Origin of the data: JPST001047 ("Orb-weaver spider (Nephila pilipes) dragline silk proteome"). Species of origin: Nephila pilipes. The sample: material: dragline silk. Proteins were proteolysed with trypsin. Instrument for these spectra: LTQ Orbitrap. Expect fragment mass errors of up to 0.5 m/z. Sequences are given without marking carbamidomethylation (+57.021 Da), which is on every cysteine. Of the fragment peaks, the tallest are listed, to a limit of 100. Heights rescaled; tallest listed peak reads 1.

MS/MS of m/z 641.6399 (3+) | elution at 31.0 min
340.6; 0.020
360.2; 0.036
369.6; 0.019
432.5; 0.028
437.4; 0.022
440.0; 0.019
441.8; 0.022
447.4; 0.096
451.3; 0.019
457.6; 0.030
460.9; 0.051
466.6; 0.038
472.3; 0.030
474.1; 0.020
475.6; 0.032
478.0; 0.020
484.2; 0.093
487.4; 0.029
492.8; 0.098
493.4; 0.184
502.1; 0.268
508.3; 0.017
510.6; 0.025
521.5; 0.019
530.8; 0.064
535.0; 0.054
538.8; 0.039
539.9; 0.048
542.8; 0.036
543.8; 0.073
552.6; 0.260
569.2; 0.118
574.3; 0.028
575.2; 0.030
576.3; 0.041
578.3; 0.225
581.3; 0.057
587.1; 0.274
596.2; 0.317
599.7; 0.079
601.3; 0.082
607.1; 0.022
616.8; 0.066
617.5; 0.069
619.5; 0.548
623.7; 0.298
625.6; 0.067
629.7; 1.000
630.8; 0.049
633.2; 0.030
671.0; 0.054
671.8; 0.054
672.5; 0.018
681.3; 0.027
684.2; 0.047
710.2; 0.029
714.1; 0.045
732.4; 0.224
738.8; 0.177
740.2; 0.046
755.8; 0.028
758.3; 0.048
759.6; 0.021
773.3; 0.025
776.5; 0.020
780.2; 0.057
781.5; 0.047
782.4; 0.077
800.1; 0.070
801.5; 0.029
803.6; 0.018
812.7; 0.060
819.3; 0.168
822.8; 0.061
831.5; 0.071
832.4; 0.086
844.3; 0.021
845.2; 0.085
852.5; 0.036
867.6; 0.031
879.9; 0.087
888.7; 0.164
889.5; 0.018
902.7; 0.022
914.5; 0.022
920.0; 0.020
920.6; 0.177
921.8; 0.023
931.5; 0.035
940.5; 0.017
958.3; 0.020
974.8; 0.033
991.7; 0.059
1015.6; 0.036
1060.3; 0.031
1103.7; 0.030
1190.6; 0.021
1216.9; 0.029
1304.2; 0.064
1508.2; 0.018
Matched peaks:
ion	m/z
y6	619.5
b13^2	596.2
b11^2	502.1
b12^2	552.6
y7	732.4
b11-18^2	493.4
y9	920.6
b16^2	738.8
y8	819.3
b19^2	888.7
y4	447.4
b19-18^2	879.9
b18^2	832.4
b9	845.2
y6-18	601.3
b8	758.3
y11^2	539.9
y3	360.2
b4	472.3
y8-18	801.5
Putative peptide: N[Deamidated]RAEAGASSSATSIN[Deamidated]GSVNK - probable, 95%
Calculated mass: 1921.8977 Da
Error: +0.1 ppm
Share of listed intensity explained: 39%
Backbone bonds with an ion: 11 of 19
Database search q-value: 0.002
Organism: Nephila pilipes
Residues the ladder does not order: N1-E4, A5-S8, S10-A11, N15-G16